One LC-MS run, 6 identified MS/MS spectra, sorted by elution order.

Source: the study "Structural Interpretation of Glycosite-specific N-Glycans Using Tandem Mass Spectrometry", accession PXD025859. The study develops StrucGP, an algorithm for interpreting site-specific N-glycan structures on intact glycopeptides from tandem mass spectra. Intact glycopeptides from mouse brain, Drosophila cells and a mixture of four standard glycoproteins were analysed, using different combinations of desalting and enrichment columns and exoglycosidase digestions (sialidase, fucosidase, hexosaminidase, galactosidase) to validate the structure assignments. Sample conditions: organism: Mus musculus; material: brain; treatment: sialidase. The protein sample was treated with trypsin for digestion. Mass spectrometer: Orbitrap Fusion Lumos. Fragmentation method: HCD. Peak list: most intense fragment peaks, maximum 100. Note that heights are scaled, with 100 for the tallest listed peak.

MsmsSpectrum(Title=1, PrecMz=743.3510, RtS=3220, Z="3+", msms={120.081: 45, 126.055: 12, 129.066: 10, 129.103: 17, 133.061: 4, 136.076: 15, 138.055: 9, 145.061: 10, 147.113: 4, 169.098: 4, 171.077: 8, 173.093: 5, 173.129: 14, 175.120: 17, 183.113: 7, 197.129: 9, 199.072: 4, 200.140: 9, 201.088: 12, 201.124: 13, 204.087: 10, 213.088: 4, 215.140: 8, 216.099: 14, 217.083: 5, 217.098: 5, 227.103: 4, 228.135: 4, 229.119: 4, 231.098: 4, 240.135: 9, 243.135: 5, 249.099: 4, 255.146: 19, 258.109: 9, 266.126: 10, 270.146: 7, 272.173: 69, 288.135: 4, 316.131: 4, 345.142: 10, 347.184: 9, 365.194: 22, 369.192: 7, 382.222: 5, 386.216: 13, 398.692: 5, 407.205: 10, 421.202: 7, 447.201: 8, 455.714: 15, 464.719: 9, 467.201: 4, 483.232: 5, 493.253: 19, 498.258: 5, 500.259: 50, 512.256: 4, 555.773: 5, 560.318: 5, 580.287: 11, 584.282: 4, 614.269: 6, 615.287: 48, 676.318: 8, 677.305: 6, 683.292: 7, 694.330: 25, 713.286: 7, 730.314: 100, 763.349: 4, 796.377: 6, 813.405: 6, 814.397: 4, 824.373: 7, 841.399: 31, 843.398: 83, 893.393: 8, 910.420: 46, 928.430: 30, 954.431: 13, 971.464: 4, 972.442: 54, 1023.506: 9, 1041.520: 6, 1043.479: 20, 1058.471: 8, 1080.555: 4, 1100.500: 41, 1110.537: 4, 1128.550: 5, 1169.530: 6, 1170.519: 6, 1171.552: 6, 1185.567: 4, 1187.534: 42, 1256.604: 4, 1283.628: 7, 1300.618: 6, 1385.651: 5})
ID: NLHQSNFSLSGAQ[Deamidated]IDDNNPR, 0.99
Elemental formula: C92H142N30O35
Measured neutral mass: 2227.031 Da
Order not fixed by the main ion series: N1-L2
What each peak is:
* 120.081 = imm F
* 129.066 = internal GA
* 145.061 = internal SG
* 173.093 = internal AQ[Deamidated]-CO
* 173.129 = internal SL-CO
* 175.120 = y1
* 183.113 = internal SL-H2O
* 200.140 = a2
* 201.088 = internal AQ[Deamidated]
* 201.124 = internal SL
* 215.140 = internal Q[Deamidated]I-CO
* 216.099 = internal QS
* 228.135 = b2
* 229.119 = internal ID
* 243.135 = internal Q[Deamidated]I
* 255.146 = y2-NH3
* 258.109 = internal GAQ[Deamidated]
* 266.126 = internal HQ
* 272.173 = y2
* 345.142 = internal SGAQ[Deamidated]
* 347.184 = b3-H2O
* 365.194 = b3
* 369.192 = y3-NH3
* 386.216 = y3
* 421.202 = b7++
* 455.714 = b8-H2O++
* 464.719 = b8++
* 467.201 = internal HQSN
* 483.232 = y4-NH3
* 493.253 = b4
* 500.259 = y4
* 512.256 = b9-H2O++
* 555.773 = b10-H2O++
* 580.287 = b5
* 584.282 = b11-H2O++
* 615.287 = y5
* 676.318 = b6-H2O
* 677.305 = b6-NH3
* 694.330 = b6
* 713.286 = y6-NH3
* 730.314 = y6
* 813.405 = a7
* 824.373 = b7-NH3
* 841.399 = b7
* 843.398 = y7
* 910.420 = b8-H2O
* 928.430 = b8
* 954.431 = y8-H2O
* 972.442 = y8
* 1023.506 = b9-H2O
* 1041.520 = b9
* 1043.479 = y9
* 1100.500 = y10
* 1110.537 = b10-H2O
* 1128.550 = b10
* 1169.530 = y11-H2O
* 1185.567 = b11
* 1187.534 = y11
* 1256.604 = b12
* 1300.618 = y12
* 1385.651 = b13

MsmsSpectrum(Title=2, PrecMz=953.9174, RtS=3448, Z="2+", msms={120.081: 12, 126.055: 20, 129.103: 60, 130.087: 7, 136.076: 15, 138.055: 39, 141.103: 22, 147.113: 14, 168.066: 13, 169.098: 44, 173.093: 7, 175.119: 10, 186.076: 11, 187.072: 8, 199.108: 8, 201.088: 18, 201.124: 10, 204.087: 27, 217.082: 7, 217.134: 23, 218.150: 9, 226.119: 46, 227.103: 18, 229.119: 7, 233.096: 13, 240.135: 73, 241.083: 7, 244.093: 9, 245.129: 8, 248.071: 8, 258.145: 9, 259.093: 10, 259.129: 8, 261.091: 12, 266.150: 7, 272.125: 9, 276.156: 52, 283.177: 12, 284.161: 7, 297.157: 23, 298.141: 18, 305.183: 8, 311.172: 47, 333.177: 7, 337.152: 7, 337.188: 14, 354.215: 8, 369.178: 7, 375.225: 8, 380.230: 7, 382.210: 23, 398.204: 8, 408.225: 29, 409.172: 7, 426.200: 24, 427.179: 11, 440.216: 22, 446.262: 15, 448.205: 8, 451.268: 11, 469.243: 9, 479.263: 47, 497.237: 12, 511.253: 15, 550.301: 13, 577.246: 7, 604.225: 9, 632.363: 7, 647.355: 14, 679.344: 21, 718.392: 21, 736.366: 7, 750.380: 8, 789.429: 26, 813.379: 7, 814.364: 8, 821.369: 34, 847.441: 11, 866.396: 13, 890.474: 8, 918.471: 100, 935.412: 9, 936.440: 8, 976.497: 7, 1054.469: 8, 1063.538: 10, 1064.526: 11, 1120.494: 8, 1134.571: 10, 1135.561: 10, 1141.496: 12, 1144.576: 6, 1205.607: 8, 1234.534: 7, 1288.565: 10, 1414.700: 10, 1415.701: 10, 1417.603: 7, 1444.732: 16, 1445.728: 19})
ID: PFGGNEANGGANPFEDDAK, 0.90
Elemental formula: C81H115N23O31
Protein match: Protein kinase C and casein kinase substrate in neurons protein 1 (Pacsin1, Q61644)
Measured neutral mass: 1905.820 Da
Order not fixed by the main ion series: P1-F2, G3-A7, G9-A11, P13-F14
What each peak is:
* 120.081 = imm F
* 129.103 = y1-H2O
* 130.087 = y1-NH3
* 147.113 = y1
* 201.124 = y2-NH3
* 217.134 = a2
* 218.150 = y2
* 245.129 = b2
* 333.177 = y3
* 448.205 = y4
* 577.246 = y5
* 821.369 = y7
* 935.412 = y8
* 1120.494 = y11
* 1234.534 = y12
* 1417.603 = y14-NH3

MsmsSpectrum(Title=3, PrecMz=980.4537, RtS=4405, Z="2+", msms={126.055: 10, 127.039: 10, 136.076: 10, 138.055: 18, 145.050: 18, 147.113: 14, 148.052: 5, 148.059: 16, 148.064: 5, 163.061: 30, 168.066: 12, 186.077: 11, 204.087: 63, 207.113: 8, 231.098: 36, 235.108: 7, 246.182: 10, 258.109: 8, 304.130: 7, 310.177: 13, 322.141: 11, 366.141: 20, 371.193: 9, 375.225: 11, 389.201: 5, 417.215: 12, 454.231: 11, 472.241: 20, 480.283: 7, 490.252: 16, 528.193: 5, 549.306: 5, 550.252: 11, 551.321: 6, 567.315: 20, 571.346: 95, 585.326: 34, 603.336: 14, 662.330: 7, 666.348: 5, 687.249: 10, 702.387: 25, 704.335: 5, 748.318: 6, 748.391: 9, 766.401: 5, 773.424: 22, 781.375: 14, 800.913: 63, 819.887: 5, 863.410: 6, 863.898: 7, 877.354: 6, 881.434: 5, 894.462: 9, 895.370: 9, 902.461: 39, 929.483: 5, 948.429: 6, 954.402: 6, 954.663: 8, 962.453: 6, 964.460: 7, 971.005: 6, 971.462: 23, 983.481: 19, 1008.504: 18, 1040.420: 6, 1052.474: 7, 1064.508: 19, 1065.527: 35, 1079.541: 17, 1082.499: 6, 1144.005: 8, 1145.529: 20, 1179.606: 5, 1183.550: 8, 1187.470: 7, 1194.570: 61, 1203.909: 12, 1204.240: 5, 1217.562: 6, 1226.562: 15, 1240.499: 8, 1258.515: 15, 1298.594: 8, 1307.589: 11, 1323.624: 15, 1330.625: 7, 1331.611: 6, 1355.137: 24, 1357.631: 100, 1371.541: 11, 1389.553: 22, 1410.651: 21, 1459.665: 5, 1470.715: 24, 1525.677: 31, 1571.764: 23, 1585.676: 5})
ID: SFSIDSEEYEAMPVEVK, 0.99
Elemental formula: C86H130N18O32S
Measured neutral mass: 1958.893 Da
Order not fixed by the main ion series: S1-F2, P13-V14
What each peak is:
* 136.076 = imm Y
* 147.113 = y1
* 207.113 = a2
* 235.108 = b2
* 246.182 = y2
* 304.130 = b3-H2O
* 322.141 = b3
* 375.225 = y3
* 417.215 = b4-H2O
* 550.252 = b5
* 571.346 = y5
* 702.387 = y6
* 748.318 = b7-H2O
* 773.424 = y7
* 819.887 = y14++
* 877.354 = b8-H2O
* 895.370 = b8
* 902.461 = y8
* 1040.420 = b9-H2O
* 1065.527 = y9
* 1187.470 = b10
* 1194.570 = y10
* 1240.499 = b11-H2O
* 1258.515 = b11
* 1323.624 = y11
* 1371.541 = b12-H2O
* 1389.553 = b12
* 1410.651 = y12
* 1525.677 = y13
* 1585.676 = b14

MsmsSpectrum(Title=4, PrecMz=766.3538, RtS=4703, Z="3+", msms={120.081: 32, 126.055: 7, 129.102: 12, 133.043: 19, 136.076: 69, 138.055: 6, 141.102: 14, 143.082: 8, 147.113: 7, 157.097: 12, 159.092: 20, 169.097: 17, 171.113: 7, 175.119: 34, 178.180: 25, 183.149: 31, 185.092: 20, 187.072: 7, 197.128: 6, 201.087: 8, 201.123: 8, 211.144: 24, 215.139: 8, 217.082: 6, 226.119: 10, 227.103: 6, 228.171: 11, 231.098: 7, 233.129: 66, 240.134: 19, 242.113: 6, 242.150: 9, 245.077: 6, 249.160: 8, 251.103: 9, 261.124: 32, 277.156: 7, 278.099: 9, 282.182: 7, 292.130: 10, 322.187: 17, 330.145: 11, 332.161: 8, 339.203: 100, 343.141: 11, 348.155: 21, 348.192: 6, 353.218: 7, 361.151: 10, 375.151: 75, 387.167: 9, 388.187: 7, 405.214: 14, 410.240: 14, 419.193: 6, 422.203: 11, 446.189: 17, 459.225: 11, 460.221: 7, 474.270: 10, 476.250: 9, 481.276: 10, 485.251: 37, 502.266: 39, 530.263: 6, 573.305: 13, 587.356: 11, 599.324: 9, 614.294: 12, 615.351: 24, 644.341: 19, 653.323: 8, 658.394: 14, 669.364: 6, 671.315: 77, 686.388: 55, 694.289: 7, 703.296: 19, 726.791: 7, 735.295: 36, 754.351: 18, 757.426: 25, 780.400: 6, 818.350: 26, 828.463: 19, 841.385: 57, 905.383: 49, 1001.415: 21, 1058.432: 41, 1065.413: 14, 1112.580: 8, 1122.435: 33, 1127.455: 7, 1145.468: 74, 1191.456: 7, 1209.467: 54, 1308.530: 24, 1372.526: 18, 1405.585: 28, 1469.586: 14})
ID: AAPLQYLAPYSGC[Carbamidomethyl]SM[Oxidation]GEYFR, 0.99
Elemental formula: C103H149N25O31S2
Measured neutral mass: 2296.040 Da
Order not fixed by the main ion series: none
What each peak is:
* 120.081 = imm F
* 133.043 = imm C(cam)
* 136.076 = imm Y
* 143.082 = b2
* 175.119 = y1
* 240.134 = b3
* 282.182 = internal APL
* 322.187 = y2
* 330.145 = internal PYS-H2O
* 332.161 = internal APY
* 339.203 = internal PLQ
* 348.155 = internal PYS
* 348.192 = internal YLA
* 353.218 = b4
* 405.214 = internal LQY
* 410.240 = internal APLQ
* 419.193 = internal APYS
* 476.250 = internal QYLA
* 481.276 = b5
* 485.251 = y3
* 502.266 = internal PLQY
* 614.294 = y4
* 615.351 = internal PLQYL
* 644.341 = b6
* 671.315 = y5
* 686.388 = internal PLQYLA
* 703.296 = y12-CH4SO++
* 735.295 = y12++
* 754.351 = y6-CH4SO
* 757.426 = b7
* 818.350 = y6
* 828.463 = b8
* 841.385 = y7-CH4SO
* 905.383 = y7
* 1001.415 = y8-CH4SO
* 1058.432 = y9-CH4SO
* 1065.413 = y8
* 1122.435 = y9
* 1145.468 = y10-CH4SO
* 1191.456 = y10-H2O
* 1209.467 = y10
* 1308.530 = y11-CH4SO
* 1372.526 = y11
* 1405.585 = y12-CH4SO
* 1469.586 = y12

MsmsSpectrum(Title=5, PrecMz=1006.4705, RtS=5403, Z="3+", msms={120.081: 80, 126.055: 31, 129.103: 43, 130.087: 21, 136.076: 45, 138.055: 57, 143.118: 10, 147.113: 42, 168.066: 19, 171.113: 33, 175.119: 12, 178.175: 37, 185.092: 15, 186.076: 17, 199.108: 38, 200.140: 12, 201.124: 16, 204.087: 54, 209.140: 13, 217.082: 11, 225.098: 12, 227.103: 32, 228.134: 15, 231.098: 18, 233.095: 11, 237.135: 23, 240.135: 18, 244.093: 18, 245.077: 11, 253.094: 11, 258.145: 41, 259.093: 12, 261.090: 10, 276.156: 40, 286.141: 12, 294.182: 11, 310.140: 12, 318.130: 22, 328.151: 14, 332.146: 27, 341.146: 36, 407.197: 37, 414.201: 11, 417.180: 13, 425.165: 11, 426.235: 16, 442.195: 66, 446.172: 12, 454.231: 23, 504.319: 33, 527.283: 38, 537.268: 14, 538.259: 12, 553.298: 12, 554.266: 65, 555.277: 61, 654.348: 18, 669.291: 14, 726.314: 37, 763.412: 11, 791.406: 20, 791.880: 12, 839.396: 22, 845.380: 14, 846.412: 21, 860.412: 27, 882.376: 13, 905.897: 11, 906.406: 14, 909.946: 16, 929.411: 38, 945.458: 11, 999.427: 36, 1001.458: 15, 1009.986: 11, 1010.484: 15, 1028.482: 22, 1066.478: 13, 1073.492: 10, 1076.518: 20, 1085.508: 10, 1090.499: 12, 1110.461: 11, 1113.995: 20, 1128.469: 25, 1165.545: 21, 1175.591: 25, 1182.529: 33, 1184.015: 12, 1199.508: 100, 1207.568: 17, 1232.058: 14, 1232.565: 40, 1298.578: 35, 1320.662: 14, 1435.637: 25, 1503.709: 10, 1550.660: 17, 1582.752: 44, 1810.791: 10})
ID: TPENIVHGSGSQLFDHVAEC[Carbamidomethyl]LGDFMEK, 0.99
Elemental formula: C130H197N35O44S2
Measured neutral mass: 3016.390 Da
Order not fixed by the main ion series: T1-P2, G8-Q12
What each peak is:
* 120.081 = imm F
* 129.103 = y1-H2O
* 130.087 = y1-NH3
* 147.113 = y1
* 171.113 = a2
* 199.108 = b2
* 200.140 = internal NI-CO
* 209.140 = internal VH-CO
* 225.098 = internal DH-CO
* 227.103 = internal PE
* 228.134 = internal NI
* 233.095 = internal ME-CO
* 237.135 = internal VH
* 244.093 = internal EN
* 253.094 = internal DH
* 258.145 = y2-H2O
* 261.090 = internal ME
* 276.156 = y2
* 286.141 = internal LGD
* 310.140 = b3-H2O
* 328.151 = b3
* 341.146 = internal PEN
* 407.197 = y3
* 414.201 = a4
* 425.165 = b4-NH3
* 442.195 = b4
* 446.172 = internal C[Carbamidomethyl]LGD
* 454.231 = internal PENI
* 527.283 = a5
* 537.268 = b5-H2O
* 553.298 = internal PENIV
* 554.266 = y4
* 555.277 = b5
* 654.348 = b6
* 669.291 = y5
* 726.314 = y6
* 763.412 = a7
* 791.406 = b7
* 791.880 = b15++
* 839.396 = y7
* 860.412 = b16++
* 909.946 = b17++
* 945.458 = b18++
* 999.427 = y8
* 1001.458 = b19-NH3++
* 1009.986 = b19++
* 1010.484 = b19++ M+1
* 1110.461 = y9-H2O
* 1113.995 = y20++
* 1128.469 = y9
* 1182.529 = y21++
* 1199.508 = y10
* 1207.568 = b12
* 1232.058 = y22++
* 1232.565 = b23++
* 1298.578 = y11
* 1320.662 = b13
* 1435.637 = y12
* 1550.660 = y13
* 1582.752 = b15

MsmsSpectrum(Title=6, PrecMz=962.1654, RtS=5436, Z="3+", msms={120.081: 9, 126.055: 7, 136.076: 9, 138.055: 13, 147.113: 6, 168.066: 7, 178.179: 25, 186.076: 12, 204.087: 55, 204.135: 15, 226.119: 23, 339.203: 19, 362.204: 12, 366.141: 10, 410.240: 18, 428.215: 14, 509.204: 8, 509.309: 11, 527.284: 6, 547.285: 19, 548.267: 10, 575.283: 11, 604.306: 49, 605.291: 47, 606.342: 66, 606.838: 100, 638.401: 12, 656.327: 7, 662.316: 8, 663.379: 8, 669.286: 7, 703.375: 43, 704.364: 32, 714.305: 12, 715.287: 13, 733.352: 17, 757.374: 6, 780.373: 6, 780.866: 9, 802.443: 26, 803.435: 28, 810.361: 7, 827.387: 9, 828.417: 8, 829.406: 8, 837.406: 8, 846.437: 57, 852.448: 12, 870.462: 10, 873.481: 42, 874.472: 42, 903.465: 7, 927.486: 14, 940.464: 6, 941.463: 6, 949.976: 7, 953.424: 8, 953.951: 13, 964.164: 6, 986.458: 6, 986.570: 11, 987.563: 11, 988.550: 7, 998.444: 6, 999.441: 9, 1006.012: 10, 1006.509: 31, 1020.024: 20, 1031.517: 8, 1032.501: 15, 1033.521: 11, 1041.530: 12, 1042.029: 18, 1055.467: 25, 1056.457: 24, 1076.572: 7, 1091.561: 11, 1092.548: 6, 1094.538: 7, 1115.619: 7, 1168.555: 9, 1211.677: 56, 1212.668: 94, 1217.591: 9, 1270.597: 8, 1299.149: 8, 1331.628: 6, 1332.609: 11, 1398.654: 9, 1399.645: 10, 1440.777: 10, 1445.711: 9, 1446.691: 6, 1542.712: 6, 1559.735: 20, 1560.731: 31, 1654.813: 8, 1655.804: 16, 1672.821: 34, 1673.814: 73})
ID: LQDAFSAIGQNADLDLPQ[Deamidated]IAVVGGQSAGK, 0.90
Elemental formula: C125H202N34O44
Measured neutral mass: 2883.474 Da
Order not fixed by the main ion series: L1-A4, A12-D13, P17-Q18, G24-Q25, S26-A27
What each peak is:
* 120.081 = imm F
* 147.113 = y1
* 204.135 = y2
* 362.204 = y4
* 428.215 = b4
* 547.285 = y6
* 575.283 = b5
* 604.306 = y7
* 606.838 = y13++
* 662.316 = b6
* 663.379 = y14++
* 703.375 = y8
* 733.352 = b7
* 802.443 = y9
* 829.406 = b8-NH3
* 846.437 = b8
* 870.462 = y18++
* 873.481 = y10
* 903.465 = b9
* 927.486 = y19++
* 986.570 = y11
* 1020.024 = y21++
* 1031.517 = b10
* 1076.572 = y22++
* 1212.668 = y13
* 1331.628 = b13
* 1440.777 = y15
* 1542.712 = b15-NH3
* 1559.735 = b15
* 1560.731 = b15 M+1
* 1654.813 = b16-H2O
* 1655.804 = b16-NH3
* 1672.821 = b16